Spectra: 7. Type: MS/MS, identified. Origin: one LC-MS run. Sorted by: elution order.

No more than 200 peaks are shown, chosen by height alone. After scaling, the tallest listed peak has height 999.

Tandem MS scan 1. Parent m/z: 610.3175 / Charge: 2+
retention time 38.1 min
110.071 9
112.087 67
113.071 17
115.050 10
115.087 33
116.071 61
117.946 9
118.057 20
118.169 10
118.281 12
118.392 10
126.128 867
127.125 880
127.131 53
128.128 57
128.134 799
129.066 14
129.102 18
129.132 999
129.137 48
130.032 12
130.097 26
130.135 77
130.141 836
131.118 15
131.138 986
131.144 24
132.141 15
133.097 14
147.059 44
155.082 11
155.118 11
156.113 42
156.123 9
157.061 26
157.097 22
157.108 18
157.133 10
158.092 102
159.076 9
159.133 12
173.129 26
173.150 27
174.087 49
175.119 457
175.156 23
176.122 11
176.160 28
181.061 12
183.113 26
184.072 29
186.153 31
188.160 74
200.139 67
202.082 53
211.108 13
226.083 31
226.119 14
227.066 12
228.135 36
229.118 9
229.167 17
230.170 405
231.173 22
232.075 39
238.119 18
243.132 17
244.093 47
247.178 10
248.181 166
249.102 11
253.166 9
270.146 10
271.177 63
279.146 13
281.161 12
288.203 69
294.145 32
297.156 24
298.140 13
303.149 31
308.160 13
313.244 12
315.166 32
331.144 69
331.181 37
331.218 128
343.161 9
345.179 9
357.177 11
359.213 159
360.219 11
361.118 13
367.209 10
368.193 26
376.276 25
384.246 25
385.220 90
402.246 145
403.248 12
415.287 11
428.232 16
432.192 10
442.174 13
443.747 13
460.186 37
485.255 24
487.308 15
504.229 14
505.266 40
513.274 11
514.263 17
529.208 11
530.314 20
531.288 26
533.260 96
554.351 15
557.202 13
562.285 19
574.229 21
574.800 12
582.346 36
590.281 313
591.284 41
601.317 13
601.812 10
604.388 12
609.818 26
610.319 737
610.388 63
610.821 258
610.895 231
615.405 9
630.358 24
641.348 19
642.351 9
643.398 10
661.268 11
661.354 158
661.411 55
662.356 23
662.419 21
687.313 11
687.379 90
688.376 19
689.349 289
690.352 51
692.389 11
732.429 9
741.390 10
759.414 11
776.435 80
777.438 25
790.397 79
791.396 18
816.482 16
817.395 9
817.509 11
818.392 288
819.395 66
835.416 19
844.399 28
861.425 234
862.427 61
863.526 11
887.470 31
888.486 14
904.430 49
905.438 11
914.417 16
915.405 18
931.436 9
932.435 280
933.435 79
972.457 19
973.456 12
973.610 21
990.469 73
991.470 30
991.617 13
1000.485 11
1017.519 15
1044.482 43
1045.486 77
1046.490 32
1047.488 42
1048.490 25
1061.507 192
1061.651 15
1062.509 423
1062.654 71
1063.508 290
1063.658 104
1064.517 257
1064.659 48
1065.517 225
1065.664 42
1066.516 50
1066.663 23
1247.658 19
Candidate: [+229.1629]-EC[+71.0371]GVENIR
Assignment confidence: 90%
Taxon: Homo sapiens | Observed mass: 1218.620 Da
Fragment assignments:
imm R-NH3	112.087
reporter ion	126.128
reporter ion	127.125
reporter ion	127.131
reporter ion	128.128
reporter ion	128.134
int GV-CO	129.102
reporter ion	129.132
reporter ion	129.137
reporter ion	130.135
reporter ion	130.141
reporter ion	131.138
reporter ion	131.144
reporter ion 13C	132.141
int GV	157.097
y1-H2O+	157.108
y1-NH3+	158.092
y1+	175.119
y1+ 13C	176.122
int NI-CO	200.139
int VE-H2O	211.108
int EN-H2O	226.083
int NI	228.135
int VE	229.118
intact tag	230.170
intact tag 13C	231.173
int C[+71.0371]G	232.075
int EN	244.093
y2-NH3+	271.177
y2+	288.203
int C[+71.0371]GV	331.144
a1+	331.218
int VEN	343.161
int ENI	357.177
b1+	359.213
b1+ 13C	360.219
y3-NH3+	385.220
y3+	402.246
y3+ 13C	403.248
int C[+71.0371]GVE	460.186
a2+	505.266
y4-H2O+	513.274
y4-NH3+	514.263
y4+	531.288
b2+	533.260
a3+	562.285
b3+	590.281
b3+ 13C	591.284
precursor-H2O++	601.317
precursor++	610.319
precursor++ 13C	610.821
y5+	630.358
a4+	661.354
a4+ 13C	662.356
y6+	687.379
y6+ 13C	688.376
b4+	689.349
b4+ 13C	690.352
a5+	790.397
a5+ 13C	791.396
b5+	818.392
b5+ 13C	819.395
y7-NH3+	844.399
y7+	861.425
y7+ 13C	862.427
b6-H2O+	914.417
b6-NH3+	915.405
b6+	932.435
b6+ 13C	933.435

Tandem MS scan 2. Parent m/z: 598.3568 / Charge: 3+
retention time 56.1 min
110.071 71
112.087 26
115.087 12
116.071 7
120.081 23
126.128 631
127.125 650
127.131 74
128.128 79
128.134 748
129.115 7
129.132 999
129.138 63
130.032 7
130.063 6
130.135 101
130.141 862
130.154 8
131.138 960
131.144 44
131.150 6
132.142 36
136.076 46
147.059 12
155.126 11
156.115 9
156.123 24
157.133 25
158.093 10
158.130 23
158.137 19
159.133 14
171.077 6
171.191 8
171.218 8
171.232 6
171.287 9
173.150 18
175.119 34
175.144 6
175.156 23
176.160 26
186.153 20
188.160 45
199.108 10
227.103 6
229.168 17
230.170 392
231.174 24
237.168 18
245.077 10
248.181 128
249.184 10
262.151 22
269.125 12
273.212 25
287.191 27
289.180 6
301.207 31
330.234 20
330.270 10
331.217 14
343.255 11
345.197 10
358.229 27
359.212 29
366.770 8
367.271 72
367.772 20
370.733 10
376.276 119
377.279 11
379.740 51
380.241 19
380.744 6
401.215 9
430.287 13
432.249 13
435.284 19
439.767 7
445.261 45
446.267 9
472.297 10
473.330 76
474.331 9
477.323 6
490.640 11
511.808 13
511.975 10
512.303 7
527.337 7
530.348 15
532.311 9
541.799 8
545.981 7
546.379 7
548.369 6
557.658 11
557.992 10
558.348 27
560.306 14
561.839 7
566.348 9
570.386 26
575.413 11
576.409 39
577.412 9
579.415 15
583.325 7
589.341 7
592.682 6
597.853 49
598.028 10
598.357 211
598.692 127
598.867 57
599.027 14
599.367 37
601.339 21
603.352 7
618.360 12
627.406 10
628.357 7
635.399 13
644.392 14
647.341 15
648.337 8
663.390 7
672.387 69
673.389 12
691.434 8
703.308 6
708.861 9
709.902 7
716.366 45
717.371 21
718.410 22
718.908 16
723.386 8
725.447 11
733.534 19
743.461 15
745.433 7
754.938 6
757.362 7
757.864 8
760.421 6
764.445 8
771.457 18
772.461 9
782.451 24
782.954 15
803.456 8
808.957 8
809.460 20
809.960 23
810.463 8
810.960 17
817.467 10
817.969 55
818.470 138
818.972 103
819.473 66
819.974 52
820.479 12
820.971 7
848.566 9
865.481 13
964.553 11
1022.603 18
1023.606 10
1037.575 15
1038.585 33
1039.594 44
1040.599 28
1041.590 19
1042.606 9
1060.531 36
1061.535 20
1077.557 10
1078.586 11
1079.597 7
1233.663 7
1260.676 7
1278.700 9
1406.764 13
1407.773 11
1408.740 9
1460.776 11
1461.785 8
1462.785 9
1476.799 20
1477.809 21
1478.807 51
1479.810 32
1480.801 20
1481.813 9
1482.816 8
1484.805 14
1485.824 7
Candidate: [+229.1629]-GASLNVC[+71.0371]DK[+229.1629]K[+229.1629]
Assignment confidence: 90%
Taxon: Homo sapiens | Observed mass: 1792.049 Da
Fragment assignments:
reporter ion	126.128
reporter ion	127.125
reporter ion	127.131
reporter ion	128.128
reporter ion	128.134
reporter ion	129.132
reporter ion	129.138
reporter ion	130.135
reporter ion	130.141
reporter ion	131.138
reporter ion	131.144
reporter ion	131.150
reporter ion 13C	132.142
intact tag	230.170
intact tag 13C	231.174
b1+	287.191
a2+	330.234
b2+	358.229
y2++	367.271
y2++ 13C	367.772
y1+	376.276
y1+ 13C	377.279
b3+	445.261
b3+ 13C	446.267
y4++	511.808
a4+	530.348
b4+	558.348
precursor-NH3+++	592.682
precursor+++	598.357
precursor+++ 13C	598.692
precursor+++ 13C2	599.027
y6++	618.360
a5+	644.392
b5+	672.387
b5+ 13C	673.389
y8-NH3++	709.902
y2+	733.534
a6+	743.461
y9-NH3++	745.433
b6+	771.457
b6+ 13C	772.461
y3+	848.566
y4+	1022.603
y4+ 13C	1023.606
b8+	1060.531
b8+ 13C	1061.535

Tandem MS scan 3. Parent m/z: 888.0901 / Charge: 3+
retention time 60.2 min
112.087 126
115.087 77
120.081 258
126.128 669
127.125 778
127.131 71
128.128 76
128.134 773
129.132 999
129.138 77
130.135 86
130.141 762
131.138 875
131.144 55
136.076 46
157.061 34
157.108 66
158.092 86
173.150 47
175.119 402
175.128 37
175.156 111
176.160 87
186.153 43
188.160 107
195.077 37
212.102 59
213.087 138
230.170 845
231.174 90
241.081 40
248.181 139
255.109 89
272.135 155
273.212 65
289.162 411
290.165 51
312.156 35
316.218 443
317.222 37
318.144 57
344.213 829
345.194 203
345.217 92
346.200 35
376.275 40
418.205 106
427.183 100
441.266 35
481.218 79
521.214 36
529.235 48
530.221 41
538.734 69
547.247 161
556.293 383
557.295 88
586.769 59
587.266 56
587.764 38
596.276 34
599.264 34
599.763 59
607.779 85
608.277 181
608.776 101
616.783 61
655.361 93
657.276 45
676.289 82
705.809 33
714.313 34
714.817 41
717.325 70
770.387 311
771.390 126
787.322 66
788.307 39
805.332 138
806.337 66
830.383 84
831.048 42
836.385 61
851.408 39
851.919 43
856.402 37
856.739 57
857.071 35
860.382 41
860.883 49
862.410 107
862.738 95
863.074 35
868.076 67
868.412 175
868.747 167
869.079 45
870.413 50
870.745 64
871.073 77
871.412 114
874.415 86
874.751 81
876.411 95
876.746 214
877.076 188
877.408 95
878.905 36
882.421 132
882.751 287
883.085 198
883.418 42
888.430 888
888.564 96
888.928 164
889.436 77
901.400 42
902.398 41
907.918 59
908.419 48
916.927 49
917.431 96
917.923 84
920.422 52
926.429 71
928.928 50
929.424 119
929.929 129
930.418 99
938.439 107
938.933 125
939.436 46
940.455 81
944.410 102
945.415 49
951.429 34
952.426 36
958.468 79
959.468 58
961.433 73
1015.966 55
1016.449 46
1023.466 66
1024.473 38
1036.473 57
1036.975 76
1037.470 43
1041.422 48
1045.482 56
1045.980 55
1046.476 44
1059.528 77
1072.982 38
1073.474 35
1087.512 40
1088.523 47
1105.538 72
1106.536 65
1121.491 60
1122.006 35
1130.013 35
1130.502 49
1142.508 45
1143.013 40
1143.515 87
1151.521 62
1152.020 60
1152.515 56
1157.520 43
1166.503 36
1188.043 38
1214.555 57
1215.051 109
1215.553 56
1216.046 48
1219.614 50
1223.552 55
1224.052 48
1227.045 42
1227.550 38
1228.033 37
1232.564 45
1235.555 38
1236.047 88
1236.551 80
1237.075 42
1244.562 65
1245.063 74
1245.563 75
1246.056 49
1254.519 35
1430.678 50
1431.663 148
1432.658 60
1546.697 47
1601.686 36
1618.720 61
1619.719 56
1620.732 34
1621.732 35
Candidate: (+229.16)-NPDVDTSFLPDRDREEEENR
Assignment confidence: 99%
Backbone bonds with an ion: 16 of 19 | Observed mass: 2661.248 Da
Fragment assignments:
imm R-NH3	112.087
imm F	120.081
reporter ion	126.128
reporter ion	127.125
reporter ion	127.131
reporter ion	128.128
reporter ion	128.134
reporter ion	129.132
reporter ion	129.138
reporter ion	130.135
reporter ion	130.141
reporter ion	131.138
reporter ion	131.144
y1-H2O+	157.108
y1-NH3+	158.092
y1+	175.119
int PD	213.087
intact tag	230.170
intact tag 13C	231.174
y2-NH3+	272.135
y2+	289.162
y2+ 13C	290.165
int PDV	312.156
a1+	316.218
a1+ 13C	317.222
b1+	344.213
b1+ 13C	345.217
y3+	418.205
int PDVD	427.183
b2+	441.266
y7++	481.218
y4-H2O+	529.235
y4-NH3+	530.221
y8++	538.734
y4+	547.247
b3+	556.293
b3+ 13C	557.295
y9-H2O++	607.779
y9-NH3++	608.277
y9-NH3++ 13C	608.776
y9++	616.783
b4+	655.361
y5+	676.289
y11-NH3++	714.313
y11-NH3++ 13C	714.817
b5+	770.387
b5+ 13C	771.390
y6-H2O+	787.322
y6-NH3+	788.307
y6+	805.332
y6+ 13C	806.337
precursor-NH3+++	882.421
precursor-NH3+++ 13C	882.751
precursor-NH3+++ 13C2	883.085
precursor-NH3+++ 13C3	883.418
b7-H2O+	940.455
y7-NH3+	944.410
y7-NH3+ 13C	945.415
b7+	958.468
b7+ 13C	959.468
y7+	961.433
y17-NH3++	1045.482
y17-NH3++ 13C	1045.980
y17-NH3++ 13C2	1046.476
b8+	1105.538
b8+ 13C	1106.536
y19-NH3++	1151.521
y19-NH3++ 13C	1152.020
y19-NH3++ 13C2	1152.515
y9-H2O+	1214.555
y9-H2O+ 13C	1215.553
y9+	1232.564

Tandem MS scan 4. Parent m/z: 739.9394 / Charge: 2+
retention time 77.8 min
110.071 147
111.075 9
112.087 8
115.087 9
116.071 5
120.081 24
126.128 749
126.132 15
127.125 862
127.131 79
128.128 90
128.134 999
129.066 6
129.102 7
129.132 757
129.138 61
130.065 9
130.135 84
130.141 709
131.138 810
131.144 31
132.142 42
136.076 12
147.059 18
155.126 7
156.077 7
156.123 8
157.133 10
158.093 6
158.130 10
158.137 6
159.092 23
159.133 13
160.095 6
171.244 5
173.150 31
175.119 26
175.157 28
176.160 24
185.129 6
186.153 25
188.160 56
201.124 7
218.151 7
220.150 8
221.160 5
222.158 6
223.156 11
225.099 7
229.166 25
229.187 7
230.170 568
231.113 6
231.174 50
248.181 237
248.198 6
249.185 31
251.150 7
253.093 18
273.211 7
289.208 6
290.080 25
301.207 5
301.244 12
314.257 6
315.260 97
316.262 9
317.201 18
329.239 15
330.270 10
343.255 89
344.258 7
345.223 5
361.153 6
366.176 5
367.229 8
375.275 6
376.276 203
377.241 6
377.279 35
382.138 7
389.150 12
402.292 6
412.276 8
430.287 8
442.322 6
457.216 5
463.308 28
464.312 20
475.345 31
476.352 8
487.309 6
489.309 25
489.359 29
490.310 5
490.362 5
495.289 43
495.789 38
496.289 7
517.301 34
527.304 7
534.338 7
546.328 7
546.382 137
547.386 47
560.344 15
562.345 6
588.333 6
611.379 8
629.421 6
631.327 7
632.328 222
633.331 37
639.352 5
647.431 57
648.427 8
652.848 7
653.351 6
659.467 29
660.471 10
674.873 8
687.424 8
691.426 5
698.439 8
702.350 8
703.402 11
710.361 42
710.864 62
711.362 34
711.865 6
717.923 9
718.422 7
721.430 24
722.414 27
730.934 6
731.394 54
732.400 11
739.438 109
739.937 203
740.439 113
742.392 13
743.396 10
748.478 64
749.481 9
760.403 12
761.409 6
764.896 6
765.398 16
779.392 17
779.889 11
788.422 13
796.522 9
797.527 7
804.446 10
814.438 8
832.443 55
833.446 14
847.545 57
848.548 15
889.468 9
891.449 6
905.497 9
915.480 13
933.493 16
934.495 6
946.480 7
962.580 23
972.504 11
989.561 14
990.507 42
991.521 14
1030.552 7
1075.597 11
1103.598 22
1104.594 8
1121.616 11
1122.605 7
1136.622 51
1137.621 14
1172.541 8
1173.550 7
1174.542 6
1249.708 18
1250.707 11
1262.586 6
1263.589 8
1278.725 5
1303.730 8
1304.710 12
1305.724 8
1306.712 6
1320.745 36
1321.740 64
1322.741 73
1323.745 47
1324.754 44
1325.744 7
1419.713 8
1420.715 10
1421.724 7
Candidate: [+229.1629]-LC[+71.0371]DVTTGLK[+229.1629]
Assignment confidence: 90%
Taxon: Homo sapiens | Observed mass: 1477.864 Da
Fragment assignments:
reporter ion	126.128
reporter ion	126.132
reporter ion	127.125
reporter ion	127.131
reporter ion	128.128
reporter ion	128.134
reporter ion	129.132
reporter ion	129.138
reporter ion	130.135
reporter ion	130.141
reporter ion	131.138
reporter ion	131.144
reporter ion 13C	132.142
intact tag	230.170
intact tag 13C	231.174
a1+	315.260
a1+ 13C	316.262
b1+	343.255
b1+ 13C	344.258
y1+	376.276
y1+ 13C	377.279
int C[+71.0371]DV	389.150
a2+	489.309
y2+	489.359
a2+ 13C	490.310
y2+ 13C	490.362
b2+	517.301
y3+	546.382
y3+ 13C	547.386
y4-H2O+	629.421
b3+	632.328
b3+ 13C	633.331
y4+	647.431
a4+	703.402
precursor-H2O++	730.934
b4+	731.394
b4+ 13C	732.400
precursor++	739.937
precursor++ 13C	740.439
y5+	748.478
y5+ 13C	749.481
a5+	804.446
b5-H2O+	814.438
b5+	832.443
b5+ 13C	833.446
y6+	847.545
y6+ 13C	848.548
a6+	905.497
b6-H2O+	915.480
b6+	933.493
b6+ 13C	934.495
y7+	962.580
b7-H2O+	972.504
b7+	990.507
a8+	1075.597
b8+	1103.598
b8+ 13C	1104.594
y8+	1136.622
y8+ 13C	1137.621

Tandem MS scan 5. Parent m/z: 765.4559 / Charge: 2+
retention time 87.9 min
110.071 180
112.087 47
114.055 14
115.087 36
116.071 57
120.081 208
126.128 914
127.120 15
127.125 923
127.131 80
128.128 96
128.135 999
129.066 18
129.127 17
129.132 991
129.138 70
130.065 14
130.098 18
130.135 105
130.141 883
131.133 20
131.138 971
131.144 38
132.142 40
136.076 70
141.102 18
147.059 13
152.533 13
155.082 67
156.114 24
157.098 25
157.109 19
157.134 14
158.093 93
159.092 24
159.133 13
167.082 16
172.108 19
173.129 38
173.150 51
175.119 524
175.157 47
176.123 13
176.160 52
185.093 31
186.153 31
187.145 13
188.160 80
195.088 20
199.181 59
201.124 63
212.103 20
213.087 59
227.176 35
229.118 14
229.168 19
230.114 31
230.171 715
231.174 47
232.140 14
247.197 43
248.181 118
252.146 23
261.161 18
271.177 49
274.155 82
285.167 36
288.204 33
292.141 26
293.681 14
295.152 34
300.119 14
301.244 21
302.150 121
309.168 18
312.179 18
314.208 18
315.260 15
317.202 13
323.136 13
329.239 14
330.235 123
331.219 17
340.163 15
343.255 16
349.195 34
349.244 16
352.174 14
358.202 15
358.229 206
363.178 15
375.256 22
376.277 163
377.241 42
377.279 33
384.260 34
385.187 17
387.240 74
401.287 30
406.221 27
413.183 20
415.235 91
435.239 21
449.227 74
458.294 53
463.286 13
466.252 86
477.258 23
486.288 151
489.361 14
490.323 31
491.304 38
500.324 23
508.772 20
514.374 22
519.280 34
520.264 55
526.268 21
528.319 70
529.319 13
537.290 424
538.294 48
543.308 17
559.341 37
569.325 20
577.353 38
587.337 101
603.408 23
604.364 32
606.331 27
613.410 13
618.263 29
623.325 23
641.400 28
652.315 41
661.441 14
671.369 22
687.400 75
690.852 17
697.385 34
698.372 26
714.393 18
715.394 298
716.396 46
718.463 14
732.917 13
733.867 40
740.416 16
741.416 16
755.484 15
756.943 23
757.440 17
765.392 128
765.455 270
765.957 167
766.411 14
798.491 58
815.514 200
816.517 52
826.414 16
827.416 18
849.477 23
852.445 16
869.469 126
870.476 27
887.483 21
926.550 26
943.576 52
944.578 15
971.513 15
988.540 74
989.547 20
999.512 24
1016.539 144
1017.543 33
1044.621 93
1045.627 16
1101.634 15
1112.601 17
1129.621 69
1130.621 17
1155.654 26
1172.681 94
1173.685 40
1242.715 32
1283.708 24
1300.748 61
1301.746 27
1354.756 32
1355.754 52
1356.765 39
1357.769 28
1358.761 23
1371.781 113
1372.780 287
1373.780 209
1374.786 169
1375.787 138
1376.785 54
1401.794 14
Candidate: (+229.16)-QQTQPGFILLR
Assignment confidence: 99%
Backbone bonds with an ion: 10 of 10 | Taxon: Homo sapiens | Observed mass: 1528.897 Da
Fragment assignments:
imm R-NH3	112.087
imm F	120.081
reporter ion	126.128
reporter ion	127.120
reporter ion	127.125
reporter ion	127.131
reporter ion	128.128
reporter ion	128.135
reporter ion	129.127
reporter ion	129.132
reporter ion	129.138
reporter ion	130.135
reporter ion	130.141
reporter ion	131.133
reporter ion	131.138
reporter ion	131.144
reporter ion 13C	132.142
y1-H2O+	157.109
y1-NH3+	158.093
y1+	175.119
y1+ 13C	176.123
intact tag	230.171
intact tag 13C	231.174
y2-NH3+	271.177
y2+	288.204
int PGF	302.150
a1+	330.235
b1+	358.229
y3-NH3+	384.260
y3+	401.287
int PGFI	415.235
a2+	458.294
b2+	486.288
y4+	514.374
int PGFIL	528.319
int PGFIL 13C	529.319
a3+	559.341
b3-H2O+	569.325
b3+	587.337
int PGFILL	641.400
y5+	661.441
a4+	687.400
b4-H2O+	697.385
b4-NH3+	698.372
b4+	715.394
b4+ 13C	716.396
y6+	718.463
precursor-NH3++	756.943
precursor-NH3++ 13C	757.440
precursor++	765.455
precursor++ 13C	765.957
y7-NH3+	798.491
y7+	815.514
y7+ 13C	816.517
b6-NH3+	852.445
b6+	869.469
b6+ 13C	870.476
y8-NH3+	926.550
y8+	943.576
y8+ 13C	944.578
a7+	988.540
a7+ 13C	989.547
b7-NH3+	999.512
b7+	1016.539
b7+ 13C	1017.543
y9+	1044.621
y9+ 13C	1045.627
a8+	1101.634
b8-NH3+	1112.601
b8+	1129.621
b8+ 13C	1130.621
y10-NH3+	1155.654
y10+	1172.681
y10+ 13C	1173.685
b9+	1242.715

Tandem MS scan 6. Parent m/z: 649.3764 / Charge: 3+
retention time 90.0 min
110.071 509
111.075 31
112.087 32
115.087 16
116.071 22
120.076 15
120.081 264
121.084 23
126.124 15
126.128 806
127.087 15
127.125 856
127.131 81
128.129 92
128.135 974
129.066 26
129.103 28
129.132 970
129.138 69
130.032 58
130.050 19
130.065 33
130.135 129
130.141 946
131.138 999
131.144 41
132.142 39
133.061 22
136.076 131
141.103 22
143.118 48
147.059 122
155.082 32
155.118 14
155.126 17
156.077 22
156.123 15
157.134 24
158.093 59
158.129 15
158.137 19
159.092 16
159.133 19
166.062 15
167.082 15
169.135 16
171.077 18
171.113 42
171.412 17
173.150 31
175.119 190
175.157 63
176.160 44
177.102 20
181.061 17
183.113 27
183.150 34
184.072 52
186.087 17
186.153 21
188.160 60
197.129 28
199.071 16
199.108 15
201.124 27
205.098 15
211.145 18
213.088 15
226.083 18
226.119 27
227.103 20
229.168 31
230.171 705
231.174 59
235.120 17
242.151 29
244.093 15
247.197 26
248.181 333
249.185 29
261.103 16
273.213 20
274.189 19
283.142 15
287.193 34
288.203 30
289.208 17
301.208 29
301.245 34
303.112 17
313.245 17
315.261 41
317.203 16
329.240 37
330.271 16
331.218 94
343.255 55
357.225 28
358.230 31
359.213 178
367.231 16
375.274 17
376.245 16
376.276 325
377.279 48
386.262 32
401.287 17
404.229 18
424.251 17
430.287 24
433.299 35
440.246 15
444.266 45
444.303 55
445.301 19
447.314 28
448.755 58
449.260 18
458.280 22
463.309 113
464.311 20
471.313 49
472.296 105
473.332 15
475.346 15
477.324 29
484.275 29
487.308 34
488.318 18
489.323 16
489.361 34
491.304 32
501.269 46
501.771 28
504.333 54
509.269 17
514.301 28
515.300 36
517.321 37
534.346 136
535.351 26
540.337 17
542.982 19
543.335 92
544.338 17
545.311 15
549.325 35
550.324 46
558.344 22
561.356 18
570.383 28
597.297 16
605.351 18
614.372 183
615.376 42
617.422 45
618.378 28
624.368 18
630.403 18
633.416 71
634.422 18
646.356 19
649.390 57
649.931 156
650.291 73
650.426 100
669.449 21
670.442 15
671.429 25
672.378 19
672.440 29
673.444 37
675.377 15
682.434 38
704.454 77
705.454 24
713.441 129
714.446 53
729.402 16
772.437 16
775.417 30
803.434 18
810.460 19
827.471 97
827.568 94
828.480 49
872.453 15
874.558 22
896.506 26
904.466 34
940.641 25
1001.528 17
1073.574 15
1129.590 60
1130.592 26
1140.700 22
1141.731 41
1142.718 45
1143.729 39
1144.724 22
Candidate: [+229.1629]-VDVAVNC[+71.0371]AGIAVASK[+229.1629]
Assignment confidence: 90%
Taxon: Homo sapiens | Observed mass: 1945.107 Da
Fragment assignments:
reporter ion	126.124
reporter ion	126.128
reporter ion	127.125
reporter ion	127.131
reporter ion	128.129
reporter ion	128.135
reporter ion	129.132
reporter ion	129.138
reporter ion	130.135
reporter ion	130.141
reporter ion	131.138
reporter ion	131.144
reporter ion 13C	132.142
intact tag	230.171
intact tag 13C	231.174
int AGI	242.151
a1+	301.245
int C[+71.0371]AG	303.112
b1+	329.240
y1+	376.276
y1+ 13C	377.279
b2+	444.266
y2-H2O+	445.301
y2+	463.309
y2+ 13C	464.311
y3-NH3+	517.321
y3+	534.346
y3+ 13C	535.351
b3+	543.335
b3+ 13C	544.338
b4+	614.372
b4+ 13C	615.376
y4+	633.416
y4+ 13C	634.422
y5+	704.454
y5+ 13C	705.454
b5+	713.441
b5+ 13C	714.446
b6-NH3+	810.460
y7+	874.558
b7+	1001.528
b9+	1129.590
b9+ 13C	1130.592

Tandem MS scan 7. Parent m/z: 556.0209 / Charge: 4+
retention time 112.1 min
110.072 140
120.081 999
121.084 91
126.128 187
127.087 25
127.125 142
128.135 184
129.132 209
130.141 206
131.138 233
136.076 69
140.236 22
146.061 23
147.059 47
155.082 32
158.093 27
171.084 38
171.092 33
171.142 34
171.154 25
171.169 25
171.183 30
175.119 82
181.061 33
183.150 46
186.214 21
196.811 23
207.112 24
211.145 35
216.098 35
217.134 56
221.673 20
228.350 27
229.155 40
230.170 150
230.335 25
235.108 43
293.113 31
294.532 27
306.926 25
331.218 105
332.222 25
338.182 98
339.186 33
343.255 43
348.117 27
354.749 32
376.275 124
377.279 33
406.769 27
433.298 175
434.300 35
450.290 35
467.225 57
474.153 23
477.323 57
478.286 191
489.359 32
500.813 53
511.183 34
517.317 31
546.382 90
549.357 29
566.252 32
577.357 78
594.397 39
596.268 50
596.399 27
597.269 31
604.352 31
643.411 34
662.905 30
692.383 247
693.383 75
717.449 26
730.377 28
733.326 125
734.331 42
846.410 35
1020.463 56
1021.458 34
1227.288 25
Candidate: [+229.1629]-TFVDFFSQC[+71.0371]LHEEYR
Assignment confidence: 90%
Taxon: Homo sapiens | Observed mass: 2220.054 Da
Fragment assignments:
imm H	110.072
imm F	120.081
imm F 13C	121.084
reporter ion	126.128
reporter ion	127.125
reporter ion	128.135
reporter ion	129.132
reporter ion	130.141
reporter ion	131.138
imm Y	136.076
y1-NH3+	158.093
y1+	175.119
int FS-CO	207.112
int SQ	216.098
intact tag	230.170
int FS	235.108
int EY	293.113
b1+	331.218
b1+ 13C	332.222
y2+	338.182
y2+ 13C	339.186
a2+	450.290
y3+	467.225
b2+	478.286
a3+	549.357
y8-NH3++	566.252
b3+	577.357
y4+	596.268
y4+ 13C	597.269
b4+	692.383
b4+ 13C	693.383
y5+	733.326
y5+ 13C	734.331
y6+	846.410
y7+	1020.463
y7+ 13C	1021.458

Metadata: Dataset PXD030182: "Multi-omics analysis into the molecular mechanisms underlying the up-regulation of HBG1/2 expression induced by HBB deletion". organism=Homo sapiens. The study asks how homozygous knockout of HBB in the human erythroid progenitor cell line HUDEP2 leads to up-regulation of HBG1/2 (fetal globin). Wild-type and HBB-knockout cells (three biological replicates each) were compared by ATAC-seq, RNA-seq, TMT-labelled proteomics and TiO2-enriched phosphoproteomics. FASP trypsin digestion, 6-plex TMT labelling, HPLC peptide fractionation, TiO2 phosphopeptide enrichment; nano-LC (EASY-nLC 1000) C18 gradient with formic acid/acetonitrile, Orbitrap Exploris 480, DDA top-15 HCD. The sample: strain: HUDEP2; material: cells; mixed conditions: wild type and HBB knockout. The digest was prepared with trypsin. Fragmentation by HCD.